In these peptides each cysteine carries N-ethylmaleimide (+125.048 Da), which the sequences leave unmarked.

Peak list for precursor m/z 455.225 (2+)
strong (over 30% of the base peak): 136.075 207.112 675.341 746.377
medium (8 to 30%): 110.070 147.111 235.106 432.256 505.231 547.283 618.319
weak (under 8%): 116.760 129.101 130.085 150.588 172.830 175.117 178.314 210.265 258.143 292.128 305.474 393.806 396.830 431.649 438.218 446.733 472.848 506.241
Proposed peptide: YAGADGLSR
Conf.: firm
Modified residues: none | Elemental formula: C38H60N12O14 | Calculated mass: 908.4352 Da | Bonds covered: 6 of 8 | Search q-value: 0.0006 | Residues whose order the peaks leave open: G6-S8
Peak assignments:
- immonium Y, 136.075
- y1, 175.117
- a2, 207.112
- b2, 235.106
- GLS internal, 258.143
- b3, 292.128
- y4, 432.256
- y5, 547.283
- y6, 618.319
- y7, 675.341
- y8, 746.377

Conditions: The study's record names Yarrowia lipolytica and Rhodotorula toruloides. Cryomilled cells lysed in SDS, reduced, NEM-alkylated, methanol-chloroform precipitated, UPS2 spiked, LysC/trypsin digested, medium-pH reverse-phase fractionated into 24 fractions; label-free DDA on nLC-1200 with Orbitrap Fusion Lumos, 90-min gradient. The sample: strain: IFO0880; material: cells; method: label-free data-dependent acquisition, Orbitrap Fusion Lumos. Digestion was done with trypsin. Ion dissociation was performed by HCD.